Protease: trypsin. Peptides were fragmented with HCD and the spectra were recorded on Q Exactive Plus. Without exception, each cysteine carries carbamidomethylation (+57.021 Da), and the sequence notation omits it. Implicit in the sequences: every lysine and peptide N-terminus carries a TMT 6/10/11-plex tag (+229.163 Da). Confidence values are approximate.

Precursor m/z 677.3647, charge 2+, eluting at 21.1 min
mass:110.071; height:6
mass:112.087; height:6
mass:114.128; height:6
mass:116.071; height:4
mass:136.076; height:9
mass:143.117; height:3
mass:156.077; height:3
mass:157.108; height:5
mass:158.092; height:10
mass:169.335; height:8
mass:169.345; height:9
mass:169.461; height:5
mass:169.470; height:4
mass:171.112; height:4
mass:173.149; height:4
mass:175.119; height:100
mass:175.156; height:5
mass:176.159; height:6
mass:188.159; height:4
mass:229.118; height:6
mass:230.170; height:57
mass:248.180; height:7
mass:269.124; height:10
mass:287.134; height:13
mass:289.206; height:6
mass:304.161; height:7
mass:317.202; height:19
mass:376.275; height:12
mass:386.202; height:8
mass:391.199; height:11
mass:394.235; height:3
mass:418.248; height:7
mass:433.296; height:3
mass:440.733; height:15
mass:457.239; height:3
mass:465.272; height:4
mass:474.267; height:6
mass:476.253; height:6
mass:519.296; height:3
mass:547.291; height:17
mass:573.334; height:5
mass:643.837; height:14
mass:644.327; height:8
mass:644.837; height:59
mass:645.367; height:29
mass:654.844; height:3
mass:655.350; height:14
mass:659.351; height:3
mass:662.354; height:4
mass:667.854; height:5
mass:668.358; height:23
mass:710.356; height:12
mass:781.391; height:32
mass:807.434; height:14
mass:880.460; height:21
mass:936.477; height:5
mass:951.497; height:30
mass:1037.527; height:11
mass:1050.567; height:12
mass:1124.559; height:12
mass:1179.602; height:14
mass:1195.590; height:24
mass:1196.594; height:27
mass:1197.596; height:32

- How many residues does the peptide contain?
  10 residues long.

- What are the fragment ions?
  imm. R-NH3 = 112.087; imm. Y = 136.076; int(AV-CO) = 143.117; y1-H2O = 157.108; y1-NH3 = 158.092; int(AV) = 171.112; y1 = 175.119; int(VE) = 229.118; intact tag = 230.170; y2-NH3 = 287.134; a1 = 289.206; y2 = 304.161; b1 = 317.202; y3-NH3 = 386.202; b2 = 418.248; y4-NH3 = 457.239; y4 = 474.267; a3 = 519.296; b3 = 547.291; y5 = 573.334; prec-H2O 2+ = 668.358; b4 = 710.356; b5 = 781.391; y7 = 807.434; b6 = 880.460; y8 = 936.477; b7 = 951.497; y9 = 1037.527; b8 = 1050.567; b9 = 1179.602

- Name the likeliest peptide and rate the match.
  STEYAVAVER - 99%

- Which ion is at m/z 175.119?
  m/z 175.119 corresponds to y1, i.e. the last residue (R), charge 1+.

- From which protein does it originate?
  Acetylornithine aminotransferase (argD, A0A6P1ZEB4), residues 204 to 213.